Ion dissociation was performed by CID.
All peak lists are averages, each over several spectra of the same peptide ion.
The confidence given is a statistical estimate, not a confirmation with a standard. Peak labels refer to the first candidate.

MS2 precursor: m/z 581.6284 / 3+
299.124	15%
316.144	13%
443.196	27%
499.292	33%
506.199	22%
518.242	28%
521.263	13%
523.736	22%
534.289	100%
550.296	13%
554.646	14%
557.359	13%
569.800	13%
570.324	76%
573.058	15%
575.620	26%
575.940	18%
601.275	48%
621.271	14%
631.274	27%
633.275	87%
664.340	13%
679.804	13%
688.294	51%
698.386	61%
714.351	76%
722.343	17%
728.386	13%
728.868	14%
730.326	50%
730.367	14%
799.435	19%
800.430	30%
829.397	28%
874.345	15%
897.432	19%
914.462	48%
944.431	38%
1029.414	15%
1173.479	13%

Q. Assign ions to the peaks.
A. 499.292 = y4, 570.324 = y5, 698.386 = y6, 799.435 = y7, 914.462 = y8, 518.242 = b4, 633.275 = b5, 730.326 = b6, 829.397 = b7, 944.431 = b8, 679.804 = b12++, 897.432 = y8-NH3, 575.620 = precursor-H2O+++, 575.940 = precursor-NH3+++, 316.144 = int(VDT)

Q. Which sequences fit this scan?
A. KPEYDPVDTQANLPR
How sure: very strong

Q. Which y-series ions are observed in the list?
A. y4, y5, y6, y7 and y8.

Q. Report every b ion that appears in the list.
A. b4, b5, b6, b7, b8 and b12.

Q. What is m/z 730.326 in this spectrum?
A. At m/z 730.326 the ion is b6, which denotes the first 6 residues (KPEYDP), charge 1+.